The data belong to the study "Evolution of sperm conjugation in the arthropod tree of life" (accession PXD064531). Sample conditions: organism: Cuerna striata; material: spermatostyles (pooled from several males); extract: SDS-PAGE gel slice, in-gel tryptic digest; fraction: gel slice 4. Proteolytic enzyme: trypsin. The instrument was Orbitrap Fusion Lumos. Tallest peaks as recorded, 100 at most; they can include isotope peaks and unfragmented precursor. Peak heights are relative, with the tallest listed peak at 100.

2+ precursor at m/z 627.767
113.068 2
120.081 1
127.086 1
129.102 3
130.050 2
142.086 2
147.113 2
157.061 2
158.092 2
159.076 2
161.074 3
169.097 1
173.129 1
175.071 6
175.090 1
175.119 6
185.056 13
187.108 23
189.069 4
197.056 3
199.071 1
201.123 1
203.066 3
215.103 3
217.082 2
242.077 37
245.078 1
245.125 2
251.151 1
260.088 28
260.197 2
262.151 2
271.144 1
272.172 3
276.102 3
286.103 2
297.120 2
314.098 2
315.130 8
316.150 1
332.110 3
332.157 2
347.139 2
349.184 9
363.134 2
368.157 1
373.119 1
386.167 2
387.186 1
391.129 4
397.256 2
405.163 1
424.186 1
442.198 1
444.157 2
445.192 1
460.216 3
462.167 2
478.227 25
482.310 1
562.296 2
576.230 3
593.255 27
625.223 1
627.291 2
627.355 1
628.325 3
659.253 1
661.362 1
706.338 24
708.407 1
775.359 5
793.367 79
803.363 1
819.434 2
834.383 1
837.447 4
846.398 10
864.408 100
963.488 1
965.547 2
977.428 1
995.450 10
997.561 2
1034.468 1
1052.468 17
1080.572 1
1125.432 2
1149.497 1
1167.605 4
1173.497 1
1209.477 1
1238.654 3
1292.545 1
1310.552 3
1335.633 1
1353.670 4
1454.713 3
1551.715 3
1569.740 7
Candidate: DSGMASLDESSR
Estimated confidence: 0.99
Chemical formula: C47H79N15O23S
Share of listed intensity explained: 77%
Cleavages seen: 10 of 11
Protein match: Mitochondrial import receptor subunit TOM22 homolog (g.9439, A0A1B6F4I6)
Protein positions: 7-18
Neutral mass: 1253.519 Da
Stretches of unproven order: D1-S2
Annotated peaks: y1-NH3 = 158.092, int AS = 159.076, int GM-CO = 161.074, int SL-CO = 173.129, a2 = 175.071, y1 = 175.119, b2-H2O = 185.056, int GM = 189.069, int ES-H2O = 199.071, int SL = 201.123, b2 = 203.066, int ES = 217.082, b3-H2O = 242.077, int DE = 245.078, y2-NH3 = 245.125, b3 = 260.088, y2 = 262.151, int SGM = 276.102, int DES-H2O = 314.098, int SLD = 316.150, int DES = 332.110, y3-NH3 = 332.157, int SGMA = 347.139, y3 = 349.184, a4 = 363.134, b4-H2O = 373.119, int ASLD = 387.186, b4 = 391.129, b5-H2O = 444.157, int SLDE = 445.192, y4-H2O = 460.216, b5 = 462.167, y4 = 478.227, y5-NH3 = 576.230, y5 = 593.255, y6 = 706.338, y7-H2O = 775.359, y7 = 793.367, y8-H2O = 846.398, y8 = 864.408, y9 = 995.450, y10-H2O = 1034.468, y10 = 1052.468